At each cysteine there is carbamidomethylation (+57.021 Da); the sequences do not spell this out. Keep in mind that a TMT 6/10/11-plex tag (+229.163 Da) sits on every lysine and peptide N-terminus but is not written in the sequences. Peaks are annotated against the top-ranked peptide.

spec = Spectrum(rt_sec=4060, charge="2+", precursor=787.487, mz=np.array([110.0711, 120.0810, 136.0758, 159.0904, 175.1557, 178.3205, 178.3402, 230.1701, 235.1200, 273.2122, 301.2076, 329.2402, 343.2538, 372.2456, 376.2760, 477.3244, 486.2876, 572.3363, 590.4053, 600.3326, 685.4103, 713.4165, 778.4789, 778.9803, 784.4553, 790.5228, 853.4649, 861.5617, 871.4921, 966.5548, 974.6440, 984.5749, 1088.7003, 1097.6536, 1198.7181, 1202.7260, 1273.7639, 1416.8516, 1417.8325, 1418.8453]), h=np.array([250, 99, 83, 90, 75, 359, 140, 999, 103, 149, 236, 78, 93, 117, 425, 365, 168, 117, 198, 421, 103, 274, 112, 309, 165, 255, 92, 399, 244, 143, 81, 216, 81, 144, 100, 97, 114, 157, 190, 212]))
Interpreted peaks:
tag ion: 230.1701
y1: 376.2760
b4: 600.3326
y6: 861.5617
y2: 477.3244
precursor-NH3^2+: 778.9803
b5: 713.4165
y5: 790.5228
b7: 871.4921
b1: 301.2076
b8: 984.5749
y3: 590.4053
b3: 486.2876
b6: 784.4553
a1: 273.2122
b9: 1097.6536
b8-H2O: 966.5548
b2: 372.2456
a4: 572.3363
y10: 1273.7639
precursor-H2O^2+: 778.4789
b10: 1198.7181
y9: 1202.7260
b7-H2O: 853.4649
y8: 1088.7003
y7: 974.6440
Plausible peptides: {"AANNIASLLTK": "99%"}
Mods: only the fixed ones | Elemental formula: C64[13C]8H126N16[15N]2O20 | Explained intensity: 75% | Bonds covered: 10 of 10 | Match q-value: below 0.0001 | Protein's organism: Homo sapiens | Neutral mass: 1572.959 Da | Order taken from the database: none

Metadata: Species: Homo sapiens. The proteins were cleaved with trypsin. Instrument: Orbitrap Fusion Lumos; fragmentation: HCD.